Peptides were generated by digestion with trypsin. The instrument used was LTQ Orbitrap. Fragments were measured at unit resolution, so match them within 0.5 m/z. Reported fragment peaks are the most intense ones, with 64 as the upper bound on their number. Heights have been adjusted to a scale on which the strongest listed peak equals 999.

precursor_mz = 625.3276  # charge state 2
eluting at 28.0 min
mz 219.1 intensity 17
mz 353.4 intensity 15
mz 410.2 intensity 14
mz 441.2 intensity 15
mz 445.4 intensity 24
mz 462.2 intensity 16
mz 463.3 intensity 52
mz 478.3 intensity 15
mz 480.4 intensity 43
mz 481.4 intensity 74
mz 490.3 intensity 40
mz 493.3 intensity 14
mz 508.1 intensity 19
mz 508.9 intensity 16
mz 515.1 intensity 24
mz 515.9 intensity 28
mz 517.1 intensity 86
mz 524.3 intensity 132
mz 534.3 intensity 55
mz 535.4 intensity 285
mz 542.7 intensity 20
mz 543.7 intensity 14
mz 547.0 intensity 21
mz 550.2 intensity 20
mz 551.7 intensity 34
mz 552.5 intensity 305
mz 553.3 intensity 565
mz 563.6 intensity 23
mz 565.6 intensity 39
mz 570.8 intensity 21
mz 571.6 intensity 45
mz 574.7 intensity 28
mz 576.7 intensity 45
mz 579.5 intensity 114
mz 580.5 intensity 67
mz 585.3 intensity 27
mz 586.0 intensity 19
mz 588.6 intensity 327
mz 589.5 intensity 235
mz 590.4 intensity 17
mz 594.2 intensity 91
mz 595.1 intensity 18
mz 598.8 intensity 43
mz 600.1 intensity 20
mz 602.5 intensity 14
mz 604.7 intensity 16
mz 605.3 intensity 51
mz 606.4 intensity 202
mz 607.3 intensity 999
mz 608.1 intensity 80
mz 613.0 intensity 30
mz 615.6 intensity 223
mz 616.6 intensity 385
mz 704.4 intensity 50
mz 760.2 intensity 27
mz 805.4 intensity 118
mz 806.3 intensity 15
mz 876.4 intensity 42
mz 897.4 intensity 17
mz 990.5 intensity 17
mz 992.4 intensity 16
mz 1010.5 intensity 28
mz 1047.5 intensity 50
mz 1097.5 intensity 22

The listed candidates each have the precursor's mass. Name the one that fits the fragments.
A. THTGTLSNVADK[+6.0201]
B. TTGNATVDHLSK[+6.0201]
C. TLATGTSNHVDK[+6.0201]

Pick B, TTGNATVDHLSK[+6.0201]. Looking at matched b and y ions, we get 3 for A, 15 for B and 4 for C.

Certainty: 0.99
Fragment annotation: y4 = 490.3, y5 = 605.3, y6 = 704.4, y7 = 805.4, y8 = 876.4, y10 = 1047.5, y10(2+) = 524.3, y11(2+) = 574.7, b5 = 445.4, b8 = 760.2, b10 = 1010.5, b11 = 1097.5, prec-18(2+) = 616.6, y7+i = 806.3